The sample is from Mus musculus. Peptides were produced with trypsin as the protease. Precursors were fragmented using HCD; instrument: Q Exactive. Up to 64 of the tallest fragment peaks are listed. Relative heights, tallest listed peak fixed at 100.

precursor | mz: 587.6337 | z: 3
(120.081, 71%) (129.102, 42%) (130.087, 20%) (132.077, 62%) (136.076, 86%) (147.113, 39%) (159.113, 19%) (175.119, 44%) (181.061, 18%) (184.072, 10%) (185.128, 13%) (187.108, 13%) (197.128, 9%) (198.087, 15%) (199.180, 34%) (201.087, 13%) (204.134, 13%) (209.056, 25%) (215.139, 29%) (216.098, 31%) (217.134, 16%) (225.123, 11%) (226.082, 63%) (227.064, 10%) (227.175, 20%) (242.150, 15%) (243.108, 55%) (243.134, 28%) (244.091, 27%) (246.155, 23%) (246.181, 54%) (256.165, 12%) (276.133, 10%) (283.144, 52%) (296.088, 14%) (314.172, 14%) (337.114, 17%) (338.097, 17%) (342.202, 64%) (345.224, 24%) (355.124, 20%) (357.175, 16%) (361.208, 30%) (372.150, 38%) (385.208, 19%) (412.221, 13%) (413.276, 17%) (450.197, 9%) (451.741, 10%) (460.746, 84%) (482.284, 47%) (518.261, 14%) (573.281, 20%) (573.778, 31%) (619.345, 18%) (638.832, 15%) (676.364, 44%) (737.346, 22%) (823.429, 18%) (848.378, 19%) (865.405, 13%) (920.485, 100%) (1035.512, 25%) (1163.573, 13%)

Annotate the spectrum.
y1 +R at 175.119 | y2 +A at 246.155 | y3 +V at 345.224 | y4 +H at 482.284 | y5 +H at 619.345 | y6 +G at 676.364 | y7 +F at 823.429 | y7^2 at 412.221 | y8 +P at 920.485 | y8^2 at 460.746 | y9 +D at 1035.512 | y9^2 at 518.261 | y10 +Q at 1163.573 | y11^2 +I at 638.832 | b2 +NQ at 243.108 | b3 +E at 372.150 | y10-18^2 at 573.281 | y10-17^2 at 573.778 | b2-17 at 226.082 | b3-17 at 355.124 | int. LI-28 at 199.180 | int. EL-28 at 215.139 | int. QD-28 at 216.098 | int. EL-18 at 225.123 | int. LI at 227.175 | int. IQ at 242.150 | int. EL at 243.134 | int. QD at 244.091 | int. IQD at 357.175 | immonium F at 120.081

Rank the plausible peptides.
NQELIQDPFGHHVAR, 99%

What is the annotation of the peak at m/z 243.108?
You are looking at b2 at m/z 243.108, which corresponds to the first 2 residues (NQ), charge 1+.

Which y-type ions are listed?
y1, y2, y3, y4, y5, y6, y7, y8, y9, y10 and y11.